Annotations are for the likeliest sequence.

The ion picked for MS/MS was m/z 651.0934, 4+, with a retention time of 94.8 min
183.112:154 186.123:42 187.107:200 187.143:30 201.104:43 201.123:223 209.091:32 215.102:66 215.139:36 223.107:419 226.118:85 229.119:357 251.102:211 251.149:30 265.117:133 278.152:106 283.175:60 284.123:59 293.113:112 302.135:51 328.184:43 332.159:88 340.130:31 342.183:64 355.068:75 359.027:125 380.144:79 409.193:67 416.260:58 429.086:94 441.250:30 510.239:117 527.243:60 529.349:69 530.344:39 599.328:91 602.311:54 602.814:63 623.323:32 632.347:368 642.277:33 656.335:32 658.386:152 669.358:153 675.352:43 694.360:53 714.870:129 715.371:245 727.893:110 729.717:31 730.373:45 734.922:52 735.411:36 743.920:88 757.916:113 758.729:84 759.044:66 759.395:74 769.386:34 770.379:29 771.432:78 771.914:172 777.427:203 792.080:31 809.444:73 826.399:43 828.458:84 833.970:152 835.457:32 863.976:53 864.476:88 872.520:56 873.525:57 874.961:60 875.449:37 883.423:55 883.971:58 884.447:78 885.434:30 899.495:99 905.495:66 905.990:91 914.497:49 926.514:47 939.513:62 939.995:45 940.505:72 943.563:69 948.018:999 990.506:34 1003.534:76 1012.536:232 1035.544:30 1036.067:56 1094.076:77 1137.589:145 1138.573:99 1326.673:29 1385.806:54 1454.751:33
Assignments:
mz,ion
948.018,y16²⁺
632.347,y16³⁺
229.119,b2
1012.536,y17²⁺
201.123,a2
777.427,y13²⁺
833.970,y14²⁺
1137.589,y19²⁺
510.239,y4
727.893,y12²⁺
278.152,y2
899.495,y15²⁺
599.328,y10²⁺
758.729,y19³⁺
380.144,int. SYE
1094.076,y18²⁺
1003.534,y17-H2O²⁺
409.193,y3
342.183,int. PMI
939.513,y16-NH3²⁺
284.123,int. DVS-H2O
694.360,y6
302.135,int. DVS
328.184,b3
675.352,y17³⁺
623.323,y5
729.717,y18³⁺
441.250,int. PMIV
1326.673,y11
Match: LDVSYEPMIVKEARYIAITMMK
Estimated confidence: 99%
Competing matches: none found
Formula: C117H193N27O33S3 | Calculated monoisotopic mass: 2600.3416 Da | Share of listed intensity explained: 42% | Bond coverage: 16 of 21 | Protein: E3 ubiquitin-protein ligase MYCBP2 (Mycbp2, Q7TPH6) | Protein's organism: Mus musculus | Residues the ladder does not order: L1-D2, A13-I16, M21-K22

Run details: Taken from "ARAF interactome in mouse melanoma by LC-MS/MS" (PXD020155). Sample organism: Mus musculus. Experimental condition: strain: NRAS-mutated mouse melanoma cells; material: cultured melanoma cells; medium: HAM F-12 with 10% fetal bovine serum; extract: anti-ARAF immunoprecipitation, on-bead tryptic digest. Enzymatic digestion was performed using trypsin. Note that the data were acquired on Q Exactive HF-X with HCD fragmentation.